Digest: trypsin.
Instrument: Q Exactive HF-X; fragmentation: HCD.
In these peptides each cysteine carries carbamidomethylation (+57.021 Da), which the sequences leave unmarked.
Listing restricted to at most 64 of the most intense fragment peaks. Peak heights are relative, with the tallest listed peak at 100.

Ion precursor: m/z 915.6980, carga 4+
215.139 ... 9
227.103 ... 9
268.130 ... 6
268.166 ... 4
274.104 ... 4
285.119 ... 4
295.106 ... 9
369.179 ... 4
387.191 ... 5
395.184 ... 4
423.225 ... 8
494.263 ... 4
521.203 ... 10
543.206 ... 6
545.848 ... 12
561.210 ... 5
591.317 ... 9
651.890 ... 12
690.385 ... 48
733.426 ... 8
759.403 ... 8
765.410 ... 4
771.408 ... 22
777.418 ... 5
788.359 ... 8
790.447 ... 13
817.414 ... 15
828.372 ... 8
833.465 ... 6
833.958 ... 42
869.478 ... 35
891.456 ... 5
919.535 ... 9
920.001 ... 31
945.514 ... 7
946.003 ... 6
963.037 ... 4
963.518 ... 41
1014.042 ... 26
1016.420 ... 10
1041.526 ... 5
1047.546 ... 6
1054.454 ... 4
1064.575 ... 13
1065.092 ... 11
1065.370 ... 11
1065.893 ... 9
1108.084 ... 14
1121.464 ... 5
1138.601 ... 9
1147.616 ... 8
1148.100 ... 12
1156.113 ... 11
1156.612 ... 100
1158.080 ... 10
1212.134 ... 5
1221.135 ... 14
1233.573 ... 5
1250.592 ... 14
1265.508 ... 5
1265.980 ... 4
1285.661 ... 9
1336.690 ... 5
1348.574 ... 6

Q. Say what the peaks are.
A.
1156.612 y21²⁺
690.385 b7-H3PO4
833.958 y14²⁺
963.518 y17²⁺
869.478 y15²⁺
920.001 y16²⁺
1014.042 y18²⁺
771.408 y21³⁺
1250.592 b12-H3PO4
1108.084 y20²⁺
1221.135 y22²⁺
1064.575 y19²⁺
790.447 y13²⁺
1148.100 y21-NH3²⁺
651.890 y11²⁺
545.848 y9²⁺
521.203 b4
227.103 internal PE
295.106 b2
1285.661 y23²⁺
215.139 internal LT
591.317 b6-H3PO4
423.225 b4-H3PO4
1147.616 y21-H2O²⁺
788.359 b7
733.426 y12²⁺
1348.574 b12
387.191 internal PSTT
891.456 b9-H3PO4
1212.134 y22-H2O²⁺
777.418 b8-H3PO4
494.263 internal PEPAV
268.166 internal PAV

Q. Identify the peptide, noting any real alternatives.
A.
1. IT(+79.97)PEPAVSNTEEPSTTSTASNYPDVLTR(+6.02)PSLHR(+6.02) [98%]

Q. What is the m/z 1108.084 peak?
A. m/z 1108.084 = y20²⁺; the last 20 residues (STTSTASNYPDVLTRPSLHR), charge 2+.

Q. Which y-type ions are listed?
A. y9, y11, y12, y13, y14, y15, y16, y17, y18, y19, y20, y21, y22 and y23.